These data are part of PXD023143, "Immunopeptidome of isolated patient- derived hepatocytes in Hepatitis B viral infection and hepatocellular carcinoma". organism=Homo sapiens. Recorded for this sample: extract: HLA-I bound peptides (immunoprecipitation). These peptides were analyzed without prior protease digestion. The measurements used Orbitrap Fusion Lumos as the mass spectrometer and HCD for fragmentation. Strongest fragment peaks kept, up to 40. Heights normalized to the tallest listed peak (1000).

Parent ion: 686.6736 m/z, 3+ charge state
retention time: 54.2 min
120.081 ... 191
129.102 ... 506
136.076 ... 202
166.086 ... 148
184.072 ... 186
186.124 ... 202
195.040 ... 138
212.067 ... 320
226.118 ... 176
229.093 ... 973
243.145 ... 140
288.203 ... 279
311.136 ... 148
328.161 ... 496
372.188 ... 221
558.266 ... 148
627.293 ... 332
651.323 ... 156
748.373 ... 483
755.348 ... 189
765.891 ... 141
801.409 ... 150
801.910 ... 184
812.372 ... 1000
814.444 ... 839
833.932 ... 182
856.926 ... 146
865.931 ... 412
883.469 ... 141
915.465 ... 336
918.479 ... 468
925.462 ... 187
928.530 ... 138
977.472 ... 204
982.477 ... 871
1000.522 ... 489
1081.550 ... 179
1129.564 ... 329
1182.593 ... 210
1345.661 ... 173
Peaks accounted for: 120.081 = immonium F; 136.076 = immonium Y; 166.086 = y1; 186.124 = internal-GK; 212.067 = b2-NH3; 229.093 = b2; 311.136 = b3-NH3; 328.161 = b3; 627.293 = y5; 748.373 = y7-CH4SO; 755.348 = y6; 765.891 = y14++; 801.409 = y15++; 801.910 = y15++ isotope; 812.372 = y7; 833.932 = y16-CH4SO++; 856.926 = y16-H2O++; 865.931 = y16++; 883.469 = y17-CH4SO++; 915.465 = y17++; 918.479 = y9-CH4SO; 925.462 = y8; 977.472 = b9; 982.477 = y9; 1081.550 = y10; 1182.593 = y11; 1345.661 = y12
Putative IDs:
  NNVEAGKYTVGLGQTRM[Oxidation]GF, 0.99
Modifications: oxidation on M17; Chemical formula: C88H140N26O29S; Calculated monoisotopic mass: 2057.0000 Da; Backbone bonds with an ion: 13 of 18; Residues whose order the peaks leave open: G6-K7, T15-G18